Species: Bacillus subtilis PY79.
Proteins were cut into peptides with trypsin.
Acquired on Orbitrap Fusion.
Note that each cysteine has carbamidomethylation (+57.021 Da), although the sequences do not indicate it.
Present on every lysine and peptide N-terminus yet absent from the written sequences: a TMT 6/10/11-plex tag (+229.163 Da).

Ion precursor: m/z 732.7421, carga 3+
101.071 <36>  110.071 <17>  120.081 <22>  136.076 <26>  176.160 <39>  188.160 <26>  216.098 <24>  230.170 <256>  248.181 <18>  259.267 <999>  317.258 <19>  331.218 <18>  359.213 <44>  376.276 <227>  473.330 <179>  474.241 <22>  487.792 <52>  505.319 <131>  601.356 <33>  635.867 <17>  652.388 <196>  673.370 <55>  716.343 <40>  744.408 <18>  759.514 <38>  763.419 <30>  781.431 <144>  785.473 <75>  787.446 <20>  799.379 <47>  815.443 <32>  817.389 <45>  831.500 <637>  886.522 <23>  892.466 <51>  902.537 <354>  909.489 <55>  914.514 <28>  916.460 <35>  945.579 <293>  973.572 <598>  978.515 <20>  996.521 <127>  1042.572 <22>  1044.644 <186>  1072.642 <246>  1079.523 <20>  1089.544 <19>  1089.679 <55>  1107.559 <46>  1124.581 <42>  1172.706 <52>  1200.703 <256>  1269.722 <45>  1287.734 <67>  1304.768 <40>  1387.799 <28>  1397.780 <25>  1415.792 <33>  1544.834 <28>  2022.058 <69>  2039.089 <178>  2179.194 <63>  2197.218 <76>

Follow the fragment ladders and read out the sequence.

For precursor m/z 732.7421 and charge 3+: neutral mass 2195.204 Da.

With water plus a proton (19.018) as the starting point, the y ladder from the C-terminus reads:
y1 376.276: +357.258 = K(+229.16)
y2 505.319: +129.043 = E
y3 652.388: +147.069 = F
y4 781.431: +129.043 = E
y5 909.489: +128.058 = Q
y6 996.521: +87.032 = S
y7 1124.581: +128.060 = Q
Delta (MH+ - last y): 1071.63 = an unresolved gap

b fragments, read from the N-terminus, starting with one proton (1.007):
b1 359.213: +358.206 = E with the terminal +229.16
b3 831.500: +472.287 = a gap that could be D + K(+229.16)
b4 902.537: +71.037 = A
b5 973.572: +71.035 = A
b6 1072.642: +99.070 = V
b7 1200.703: +128.061 = Q
b8 1287.734: +87.031 = S
b9 1415.792: +128.058 = Q
b10 1544.834: +129.042 = E
The whole peptide (MH+ - H2O) lies 633.37 above the last b ion, matching an unresolved gap

That gives E[472.287 Da]AAVQSQEFEK; these steps do not settle the rest.

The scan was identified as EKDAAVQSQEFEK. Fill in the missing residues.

472.287: K(+229.16)D, 472.285 by calculation
Its calculated mass is 2195.204 Da, and the precursor gives 2195.204.

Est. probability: 99%
Peak annotations: 376.276 -> y1, 505.319 -> y2, 652.388 -> y3, 781.431 -> y4, 909.489 -> y5, 996.521 -> y6, 1124.581 -> y7, 359.213 -> b1, 831.500 -> b3, 902.537 -> b4, 973.572 -> b5, 1072.642 -> b6, 1200.703 -> b7, 1287.734 -> b8, 1415.792 -> b9, 1544.834 -> b10, 763.419 -> y4-H2O, 892.466 -> y5-NH3, 978.515 -> y6-H2O, 1107.559 -> y7-NH3, 1269.722 -> b8-H2O, 1397.780 -> b9-H2O, 331.218 -> a1, 945.579 -> a5, 1044.644 -> a6, 1172.706 -> a7, 1387.799 -> a9, 216.098 -> internal QS, 101.071 -> imm(Q), 120.081 -> imm(F), 230.170 -> cleaved tag
Apparently also in the isolation window: EDNQTVYGM(+15.99)QPSQPK, charge 3, m/z 732.70; its peaks: 473.330 -> y2, 474.241 -> b2, 716.343 -> b4, 785.473 -> y5, 817.389 -> b5, 916.460 -> b6, 1079.523 -> b7